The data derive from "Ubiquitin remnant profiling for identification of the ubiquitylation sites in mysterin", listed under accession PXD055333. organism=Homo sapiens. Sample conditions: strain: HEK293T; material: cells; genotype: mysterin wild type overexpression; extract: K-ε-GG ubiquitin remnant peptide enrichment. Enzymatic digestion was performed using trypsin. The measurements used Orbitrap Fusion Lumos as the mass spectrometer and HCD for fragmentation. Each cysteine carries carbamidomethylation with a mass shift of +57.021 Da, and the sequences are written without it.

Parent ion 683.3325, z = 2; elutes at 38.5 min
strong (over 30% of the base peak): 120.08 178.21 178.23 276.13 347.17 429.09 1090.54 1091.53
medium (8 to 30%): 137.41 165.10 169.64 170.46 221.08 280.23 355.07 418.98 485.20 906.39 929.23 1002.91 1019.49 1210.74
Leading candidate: FQALQDNCK[GG]K, medium / FQALQDNCKK[GG], very low
The peaks do not settle the modification site.
Protein match: Activating signal cointegrator 1 complex subunit 3 (ASCC3, Q8N3C0)
Neutral mass: 1364.650 Da
Peak labels under the best match: 120.08 (F immonium) | 276.13 (b2+) | 347.17 (b3+) | 1019.49 (y7+)